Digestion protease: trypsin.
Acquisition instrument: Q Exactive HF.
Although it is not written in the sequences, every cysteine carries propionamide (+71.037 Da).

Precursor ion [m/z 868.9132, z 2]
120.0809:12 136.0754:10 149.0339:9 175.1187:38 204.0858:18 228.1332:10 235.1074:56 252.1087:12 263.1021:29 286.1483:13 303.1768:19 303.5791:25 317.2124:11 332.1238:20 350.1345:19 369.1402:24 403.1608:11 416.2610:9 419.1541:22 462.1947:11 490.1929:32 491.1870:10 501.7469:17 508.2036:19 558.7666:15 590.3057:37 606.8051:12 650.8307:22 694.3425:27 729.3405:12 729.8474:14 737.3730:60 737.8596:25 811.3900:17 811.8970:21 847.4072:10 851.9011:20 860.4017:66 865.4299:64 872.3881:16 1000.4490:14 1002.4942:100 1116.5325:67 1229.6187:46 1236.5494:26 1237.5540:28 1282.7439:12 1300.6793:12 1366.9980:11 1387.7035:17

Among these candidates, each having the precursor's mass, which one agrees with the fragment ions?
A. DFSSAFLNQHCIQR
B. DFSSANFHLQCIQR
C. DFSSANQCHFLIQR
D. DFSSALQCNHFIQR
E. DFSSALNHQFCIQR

Answer: E
Tally of matched b and y ions: 14 for A, 14 for B, 13 for C, 15 for D and 21 for E.

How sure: confident
Matched peaks:
y7 1002.4942
y8 1116.5325
parent-NH3(2+) 860.4017
y6 865.4299
y5 737.3730
a2 235.1074
y9 1229.6187
y1 175.1187
y4 590.3057
b5-H2O 490.1929
b2 263.1021
y11(2+) 694.3425
y12(2+) 737.8596
y10(2+) 650.8307
b4-H2O 419.1541
y13(2+) M+1 811.8970
b3-H2O 332.1238
b5 508.2036
y2 303.1768
b3 350.1345
y13(2+) 811.3900
y11 1387.7035
y7(2+) 501.7469
b8 872.3881
y8(2+) 558.7666
y12-NH3(2+) M+1 729.8474
b9 1000.4490
y2-NH3 286.1483
y12-NH3(2+) 729.3405
immonium F 120.0809
int NH 252.1087
y9-NH3(2+) 606.8051
int LN 228.1332
y3 416.2610